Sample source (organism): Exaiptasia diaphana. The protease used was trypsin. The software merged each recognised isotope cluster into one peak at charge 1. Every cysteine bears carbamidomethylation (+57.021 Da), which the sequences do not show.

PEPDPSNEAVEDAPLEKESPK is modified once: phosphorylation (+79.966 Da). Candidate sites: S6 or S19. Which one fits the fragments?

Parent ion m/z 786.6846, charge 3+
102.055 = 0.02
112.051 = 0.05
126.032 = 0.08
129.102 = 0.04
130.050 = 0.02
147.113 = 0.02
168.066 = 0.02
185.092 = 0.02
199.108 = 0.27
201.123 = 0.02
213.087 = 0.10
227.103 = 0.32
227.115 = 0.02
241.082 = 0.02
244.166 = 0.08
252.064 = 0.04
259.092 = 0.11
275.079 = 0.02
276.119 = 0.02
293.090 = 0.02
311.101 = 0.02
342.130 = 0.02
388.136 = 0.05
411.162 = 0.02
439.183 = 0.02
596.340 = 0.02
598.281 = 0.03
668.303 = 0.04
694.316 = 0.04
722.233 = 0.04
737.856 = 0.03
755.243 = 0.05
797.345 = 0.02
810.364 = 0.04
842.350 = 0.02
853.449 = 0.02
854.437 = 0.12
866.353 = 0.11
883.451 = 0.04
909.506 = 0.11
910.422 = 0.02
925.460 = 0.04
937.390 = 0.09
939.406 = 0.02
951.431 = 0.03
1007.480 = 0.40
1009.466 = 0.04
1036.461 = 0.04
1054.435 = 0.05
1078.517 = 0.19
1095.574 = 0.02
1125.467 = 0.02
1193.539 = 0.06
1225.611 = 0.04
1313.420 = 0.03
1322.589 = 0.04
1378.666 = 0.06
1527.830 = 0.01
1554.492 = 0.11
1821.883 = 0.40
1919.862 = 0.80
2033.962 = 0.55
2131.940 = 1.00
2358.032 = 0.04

The modified site is S19, giving PEPDPSNEAVEDAPLEKES(+79.97)PK. Supporting ion data: b8 at 866.353, y8 at 1007.480 and y9 at 1078.517. Fit: S19, not S6.

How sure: 99%
Fragment ions:
y1	147.113
y2	244.166
y3	411.162
y5	668.303
y6	797.345
y7	910.422
y8	1007.480
y9	1078.517
y10	1193.539
y11	1322.589
y17	1919.862
y19	2131.940
b2	227.103
b4	439.183
b8	866.353
b9	937.390
b10	1036.461
y1-18	129.102
y8-98	909.506
y10-98	1095.574
y17-98	1821.883
y17-18(2+)	951.431
y19-98	2033.962
a2	199.108
parent	2358.032
internal PS	185.092
internal PD	213.087
internal EPD	342.130
internal PSNEAV	598.281
imm(E)	102.055